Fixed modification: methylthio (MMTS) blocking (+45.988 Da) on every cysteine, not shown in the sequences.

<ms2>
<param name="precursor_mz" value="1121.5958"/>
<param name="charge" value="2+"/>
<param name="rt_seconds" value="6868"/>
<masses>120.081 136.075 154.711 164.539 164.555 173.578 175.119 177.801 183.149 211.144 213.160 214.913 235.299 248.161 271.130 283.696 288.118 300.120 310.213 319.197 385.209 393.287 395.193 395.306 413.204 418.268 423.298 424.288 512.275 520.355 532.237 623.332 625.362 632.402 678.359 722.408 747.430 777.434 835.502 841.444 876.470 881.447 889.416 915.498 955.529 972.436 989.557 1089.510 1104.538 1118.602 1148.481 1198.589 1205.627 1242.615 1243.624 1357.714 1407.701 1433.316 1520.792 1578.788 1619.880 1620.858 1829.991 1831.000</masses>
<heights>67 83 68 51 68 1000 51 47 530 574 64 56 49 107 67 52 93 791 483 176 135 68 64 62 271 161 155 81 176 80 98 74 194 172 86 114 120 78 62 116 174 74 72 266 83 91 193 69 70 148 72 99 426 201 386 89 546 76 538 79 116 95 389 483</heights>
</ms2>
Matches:
- SDPIPLVIW[Oxidation]SEIEDTIVATK | very likely
Modifications: oxidation on W9
Error: -0.4 ppm
Share of listed intensity explained: 63%
Bond coverage: 14 of 19
Protein match: Uncharacterized protein (A0ABJ3HPG1)
Species: Mus musculus
What each peak is: 183.149: internal PI-CO | 211.144: internal PI | 213.160: internal LV | 248.161: y2 | 300.120: b3 | 310.213: internal PLV | 319.197: y3 | 385.209: a4 | 395.193: b4-H2O | 413.204: b4 | 418.268: y4 | 423.298: internal IPLV | 520.355: internal PIPLV | 623.332: b6 | 632.402: y6 | 722.408: b7 | 747.430: y7 | 835.502: b8 | 876.470: y8 | 915.498: y16++ | 989.557: y9 | 1118.602: y10 | 1205.627: y11 | 1407.701: y12 | 1520.792: y13 | 1619.880: y14 | 1829.991: y16 | 1831.000: y16 iso1

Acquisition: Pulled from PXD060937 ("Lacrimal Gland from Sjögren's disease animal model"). The sample derives from Mus musculus. Sample details: material: lacrimal gland; strain: BALB/c; health: healthy control; time: 38 weeks of age; extract: urea lysate, S-Trap tryptic digest. Proteins were cut into peptides with trypsin. For these measurements the instrument was Orbitrap Fusion ETD and fragmentation was done by HCD.